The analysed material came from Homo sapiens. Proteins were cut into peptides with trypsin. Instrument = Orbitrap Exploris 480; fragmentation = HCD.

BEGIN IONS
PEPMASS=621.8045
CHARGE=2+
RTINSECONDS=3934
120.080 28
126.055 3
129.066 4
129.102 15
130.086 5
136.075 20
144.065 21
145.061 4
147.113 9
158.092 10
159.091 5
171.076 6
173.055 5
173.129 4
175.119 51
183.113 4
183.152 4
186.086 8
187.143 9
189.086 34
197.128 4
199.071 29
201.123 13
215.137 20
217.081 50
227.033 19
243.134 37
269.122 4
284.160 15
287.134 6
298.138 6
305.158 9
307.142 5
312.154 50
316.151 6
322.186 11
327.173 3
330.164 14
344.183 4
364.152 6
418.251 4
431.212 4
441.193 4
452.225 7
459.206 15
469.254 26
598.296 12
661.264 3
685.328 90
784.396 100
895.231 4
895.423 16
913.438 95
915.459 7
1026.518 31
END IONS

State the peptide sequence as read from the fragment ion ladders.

The 2+ precursor ion, m/z 621.8045, has neutral mass 1241.594 Da.

y fragments, read from the C-terminus, starting with one water and one proton (19.018):
y1 175.119: +156.101 = R
y2 322.186: +147.067 = F
y3 469.254: +147.068 = F
y4 598.296: +129.042 = E
y5 685.328: +87.032 = S
y6 784.396: +99.068 = V
y7 913.438: +129.042 = E
y8 1026.518: +113.080 = L/I
Delta mass, final y ion to intact peptide (MH+): 216.08 = maybe D + T, or E + S; order not shown

In the b series, reading runs from the N-terminus and begins at a proton (1.007):
b2 217.081: +216.074 = maybe D + T, or E + S; order not shown
b3 330.164: +113.083 = L/I
b4 459.206: +129.042 = E

Partial sequence: [216.074]LEVSEFFR. Each L may be isoleucine.

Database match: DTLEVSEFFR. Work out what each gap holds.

- DT: calculated 216.075, observed 216.074
Its calculated mass is 1241.593 Da, and the precursor gives 1241.594.

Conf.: 0.99
Fragment annotation: 120.080 (imm(F)), 158.092 (y1-NH3), 175.119 (y1), 187.143 (TL-CO internal), 189.086 (a2), 197.128 (TL-H2O internal), 199.071 (b2-H2O), 215.137 (TL internal), 217.081 (b2), 243.134 (LE internal), 298.138 (EVS-H2O internal), 305.158 (y2-NH3), 312.154 (b3-H2O), 316.151 (EVS internal), 322.186 (y2), 330.164 (b3), 344.183 (TLE internal), 431.212 (a4), 441.193 (b4-H2O), 452.225 (y3-NH3), 459.206 (b4), 469.254 (y3), 598.296 (y4), 685.328 (y5), 784.396 (y6), 895.423 (y7-H2O), 913.438 (y7), 1026.518 (y8)